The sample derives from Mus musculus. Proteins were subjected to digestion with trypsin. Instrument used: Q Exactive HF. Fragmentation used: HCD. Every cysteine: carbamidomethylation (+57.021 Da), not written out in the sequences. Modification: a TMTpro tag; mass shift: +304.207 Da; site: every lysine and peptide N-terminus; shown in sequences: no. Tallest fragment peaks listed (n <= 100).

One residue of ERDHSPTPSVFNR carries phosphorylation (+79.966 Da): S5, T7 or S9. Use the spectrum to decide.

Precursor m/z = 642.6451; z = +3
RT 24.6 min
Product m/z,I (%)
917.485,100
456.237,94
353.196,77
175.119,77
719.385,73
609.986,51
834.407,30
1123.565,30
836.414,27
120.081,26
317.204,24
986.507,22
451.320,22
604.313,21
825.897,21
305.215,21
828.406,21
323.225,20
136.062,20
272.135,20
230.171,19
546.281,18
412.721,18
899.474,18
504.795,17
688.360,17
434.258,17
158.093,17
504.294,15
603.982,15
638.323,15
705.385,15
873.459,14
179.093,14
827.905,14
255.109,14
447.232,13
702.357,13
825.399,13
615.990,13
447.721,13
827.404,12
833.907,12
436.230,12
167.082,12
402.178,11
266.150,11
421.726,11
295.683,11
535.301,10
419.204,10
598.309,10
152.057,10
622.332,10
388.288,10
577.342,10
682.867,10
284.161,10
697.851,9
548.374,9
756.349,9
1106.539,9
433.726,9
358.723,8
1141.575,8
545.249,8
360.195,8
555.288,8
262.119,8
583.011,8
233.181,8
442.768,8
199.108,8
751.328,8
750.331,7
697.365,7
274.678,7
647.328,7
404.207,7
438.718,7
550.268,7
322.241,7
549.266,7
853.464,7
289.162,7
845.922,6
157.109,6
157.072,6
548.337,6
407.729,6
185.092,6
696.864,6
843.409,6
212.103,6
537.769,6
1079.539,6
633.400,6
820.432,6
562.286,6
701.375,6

S5 is the site: ERDHS[+79.9663]PTPSVFNR. The ion evidence from y7 at 820.432 and y8 at 917.485 matches a modified S5 and not a modification on T7. For y5 at 622.332, y6 at 719.385 and y8 at 917.485, S5 gives a match and placement on S9 gives none.

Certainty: high, 99%
Marked peaks: 917.485 (y8), 456.237 (b5-98(2+)), 353.196 (b3(2+)), 175.119 (y1), 719.385 (y6), 609.986 (precursor-98(3+)), 1123.565 (y10-98), 120.081 (immonium F), 986.507 (y9-98), 305.215 (tag ion), 272.135 (y2-17), 412.721 (b4-18(2+)), 899.474 (y8-18), 688.360 (b3-17), 434.258 (b1), 158.093 (y1-17), 705.385 (b3), 702.357 (y6-17), 436.230 (y3), 167.082 (int. PS-18), 266.150 (int. PSV-18), 421.726 (b4(2+)), 295.683 (b2(2+)), 535.301 (y4), 419.204 (y3-17), 622.332 (y5), 284.161 (int. PSV), 697.851 (y12-98(2+)), 360.195 (y6(2+)), 555.288 (b7-98(2+)), 262.119 (int. FN), 199.108 (int. PT), 697.365 (b10-98(2+) isotope), 647.328 (b9-98(2+)), 289.162 (y2), 157.109 (y1-18), 185.092 (int. PS), 696.864 (b10-98(2+)), 820.432 (y7), 562.286 (y10-98(2+)), 701.375 (y6-18)